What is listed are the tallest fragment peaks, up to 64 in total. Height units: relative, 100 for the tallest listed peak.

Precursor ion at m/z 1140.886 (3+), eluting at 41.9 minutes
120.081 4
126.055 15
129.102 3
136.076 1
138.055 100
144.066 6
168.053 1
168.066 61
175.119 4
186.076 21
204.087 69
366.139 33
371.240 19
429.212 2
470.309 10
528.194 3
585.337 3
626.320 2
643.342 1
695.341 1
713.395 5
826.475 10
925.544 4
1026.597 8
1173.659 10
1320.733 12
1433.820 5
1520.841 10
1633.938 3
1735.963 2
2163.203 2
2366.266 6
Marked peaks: 175.119 [y1], 371.240 [y3], 470.309 [y4], 585.337 [y5], 713.395 [y6], 826.475 [y7], 925.544 [y8], 1026.597 [y9], 1173.659 [y10], 1320.733 [y11], 1433.820 [y12], 1520.841 [y13], 1633.938 [y14], 429.212 [b4], 643.342 [b6], 626.320 [b6-NH3], 138.055 [HexNAc fragment oxonium], 144.066 [HexNAc fragment oxonium], 168.066 [HexNAc-2H2O oxonium], 186.076 [HexNAc-H2O oxonium], 204.087 [HexNAc oxonium], 366.139 [HexHexNAc oxonium], 528.194 [Hex2HexNAc oxonium], 2163.203 [Y0], 2366.266 [Y1], 120.081 [imm. F]
Peptide matches:
* VSN(HexNAc3Hex4)QTLSLFFTVLQDVPVR: highly likely
Molecular formula: C147H238N28O64
Explained intensity: 95%
Bond coverage: 14 of 18
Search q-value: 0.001
Taxon: Homo sapiens
Neutral mass: 3419.636 Da

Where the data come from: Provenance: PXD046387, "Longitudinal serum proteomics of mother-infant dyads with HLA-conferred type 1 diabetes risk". organism=Homo sapiens. Sample conditions: material: serum; clinical group: HLA-conferred type 1 diabetes risk. The enzyme used for digestion was trypsin. Spectra from Q Exactive HF, fragmentation method HCD.